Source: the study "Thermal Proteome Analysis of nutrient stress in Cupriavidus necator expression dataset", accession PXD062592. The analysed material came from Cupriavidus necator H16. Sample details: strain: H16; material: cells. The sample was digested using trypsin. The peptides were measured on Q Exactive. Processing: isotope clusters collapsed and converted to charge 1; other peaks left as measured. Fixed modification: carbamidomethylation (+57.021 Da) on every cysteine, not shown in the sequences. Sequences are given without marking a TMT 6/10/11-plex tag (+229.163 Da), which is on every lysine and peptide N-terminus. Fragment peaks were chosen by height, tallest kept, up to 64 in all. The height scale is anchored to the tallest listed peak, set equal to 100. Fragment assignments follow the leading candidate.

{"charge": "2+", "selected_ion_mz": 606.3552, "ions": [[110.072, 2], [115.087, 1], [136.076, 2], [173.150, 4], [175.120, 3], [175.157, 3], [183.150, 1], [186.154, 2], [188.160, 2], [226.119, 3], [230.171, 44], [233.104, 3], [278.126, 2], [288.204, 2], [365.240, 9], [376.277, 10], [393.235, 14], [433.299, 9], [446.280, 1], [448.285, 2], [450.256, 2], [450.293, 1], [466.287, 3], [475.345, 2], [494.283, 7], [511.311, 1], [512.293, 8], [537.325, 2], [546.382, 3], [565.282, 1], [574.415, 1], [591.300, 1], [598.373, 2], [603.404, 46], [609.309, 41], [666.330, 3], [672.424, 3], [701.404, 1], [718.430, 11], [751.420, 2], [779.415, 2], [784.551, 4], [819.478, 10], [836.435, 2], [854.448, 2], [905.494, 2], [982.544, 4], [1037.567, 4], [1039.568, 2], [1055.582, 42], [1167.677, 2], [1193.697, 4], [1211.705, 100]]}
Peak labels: 376.277 y1 +K; 433.299 y2 +G; 546.382 y3 +L; 603.404 y4 +G; 718.430 y5 +N[Deamidated]; 819.478 y6 +T; 393.235 b1 +Y; 494.283 b2 +T; 609.309 b3 +N[Deamidated]; 666.330 b4 +G; 779.415 b5 +L; 836.435 b6 +G; 701.404 y5-NH3; 591.300 b3-H2O; 365.240 a1; 466.287 a2; 751.420 a5; 1211.705 precursor; 136.076 immonium Y; 230.171 whole tag
Assignment: YTN[Deamidated]GLGK (0.99)
Molecular formula: C49[13C]8H92N10[15N]2O16
Backbone bonds with an ion: 6 of 6
From protein: ABC-type transporter, periplasmic component: NitT family (H16_A0359, Q0KER1)
Order taken from the database: none